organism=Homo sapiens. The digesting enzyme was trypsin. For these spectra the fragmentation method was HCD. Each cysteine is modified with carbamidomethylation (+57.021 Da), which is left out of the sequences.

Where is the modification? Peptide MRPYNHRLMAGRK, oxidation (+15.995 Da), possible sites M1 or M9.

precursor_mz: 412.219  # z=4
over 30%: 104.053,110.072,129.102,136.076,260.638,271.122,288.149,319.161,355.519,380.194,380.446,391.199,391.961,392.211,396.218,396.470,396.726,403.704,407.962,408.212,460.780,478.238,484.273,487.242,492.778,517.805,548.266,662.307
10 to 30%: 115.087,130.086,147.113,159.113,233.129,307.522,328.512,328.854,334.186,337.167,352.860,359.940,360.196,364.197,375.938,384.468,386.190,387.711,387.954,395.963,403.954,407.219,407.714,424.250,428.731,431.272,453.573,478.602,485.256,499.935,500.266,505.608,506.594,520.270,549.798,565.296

ion(s): b2 at 288.149, y8²⁺ at 492.778 and b4 at 548.266 | fits: M9 | does not fit: M1. The site of modification is M9; the peptide is MRPYNHRLM(ox)AGRK.

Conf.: 0.99
Peak labels: 104.053 -> imm(M); 110.072 -> imm(H); 129.102 -> y1-H2O; 130.086 -> y1-NH3; 136.076 -> imm(Y); 147.113 -> y1; 271.122 -> b2-NH3; 288.149 -> b2; 319.161 -> b7³⁺; 328.854 -> y8³⁺; 396.218 -> p-CH4SO⁴⁺; 396.470 -> p-CH4SO⁴⁺ iso1; 407.714 -> p-H2O⁴⁺; 407.962 -> p-NH3⁴⁺; 408.212 -> internal NHR; 424.250 -> y7²⁺; 431.272 -> y4; 453.573 -> y11³⁺; 460.780 -> y8-CH4SO²⁺; 478.238 -> b7²⁺; 492.778 -> y8²⁺; 505.608 -> y12³⁺; 517.805 -> y9-CH4SO²⁺; 520.270 -> a4; 548.266 -> b4; 549.798 -> y9²⁺; 662.307 -> b5